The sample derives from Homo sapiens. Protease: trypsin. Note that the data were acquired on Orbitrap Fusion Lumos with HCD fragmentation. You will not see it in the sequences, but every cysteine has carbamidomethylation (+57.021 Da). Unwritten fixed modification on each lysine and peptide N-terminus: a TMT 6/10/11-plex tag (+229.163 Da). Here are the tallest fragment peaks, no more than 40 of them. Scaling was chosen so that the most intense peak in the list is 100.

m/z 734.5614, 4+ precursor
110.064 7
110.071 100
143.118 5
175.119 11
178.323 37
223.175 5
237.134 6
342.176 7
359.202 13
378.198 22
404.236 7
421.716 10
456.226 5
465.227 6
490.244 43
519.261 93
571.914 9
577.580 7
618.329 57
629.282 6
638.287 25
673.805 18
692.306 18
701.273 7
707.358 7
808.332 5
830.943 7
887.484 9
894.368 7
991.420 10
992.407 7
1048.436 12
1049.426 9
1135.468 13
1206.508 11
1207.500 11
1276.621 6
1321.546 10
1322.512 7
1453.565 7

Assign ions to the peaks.
175.119 → y1 +R
359.202 → y3 +PS
490.244 → y4 +M
692.306 → y6 +SD
894.368 → y8 +SD
991.420 → y9 +P
1048.436 → y10 +G
1135.468 → y11 +S
1206.508 → y12 +A
1321.546 → y13 +D
404.236 → b2 +SS
519.261 → b3 +D
618.329 → b4 +V
378.198 → b5^2+ +H
421.716 → b6^2+ +S
465.227 → b7^2+ +S
638.287 → b11^2+
673.805 → b12^2+ +A
342.176 → y3-NH3
456.226 → b7-H2O^2+
629.282 → b11-H2O^2+
237.134 → int(VH)
110.071 → immonium H

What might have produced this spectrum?
SSDVHSSGSSDAHMDASGPSDSDMPSR, 0.99

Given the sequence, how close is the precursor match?
Using the theoretical m/z of 734.5622, one obtains an error of -1.0 ppm.

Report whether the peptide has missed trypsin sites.
No missed cleavages.

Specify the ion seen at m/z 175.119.
The ion at m/z 175.119 is y1, corresponding to the last residue (R), charge 1+.